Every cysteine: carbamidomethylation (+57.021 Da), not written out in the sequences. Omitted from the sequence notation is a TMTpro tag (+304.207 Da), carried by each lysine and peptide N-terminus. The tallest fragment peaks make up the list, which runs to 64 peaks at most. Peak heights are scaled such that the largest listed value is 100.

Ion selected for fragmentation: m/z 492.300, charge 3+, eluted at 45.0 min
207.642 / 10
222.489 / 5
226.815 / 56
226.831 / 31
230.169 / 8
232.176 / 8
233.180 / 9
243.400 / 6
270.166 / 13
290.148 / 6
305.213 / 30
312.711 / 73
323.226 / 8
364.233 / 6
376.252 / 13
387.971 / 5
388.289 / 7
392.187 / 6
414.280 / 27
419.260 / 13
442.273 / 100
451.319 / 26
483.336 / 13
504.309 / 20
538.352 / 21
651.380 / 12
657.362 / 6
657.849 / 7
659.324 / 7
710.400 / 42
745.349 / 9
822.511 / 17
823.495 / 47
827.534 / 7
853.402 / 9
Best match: HPIIGDSK (confident, 99%)
Modifications: only the fixed ones; Theoretical neutral mass: 1473.8801 Da; Bond coverage: 6 of 7; Neutral mass: 1473.878 Da; Residues the ladder does not order: none
Ion assignments:
451.319: y1 +K
538.352: y2 +S
710.400: y4 +GD
442.273: b1 +H
270.166: b2(2+) +P
822.511: b5 +IIG
414.280: a1
305.213: tag ion

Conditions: The peptides come from proteins digested with trypsin. The spectra were recorded on Orbitrap Fusion Lumos.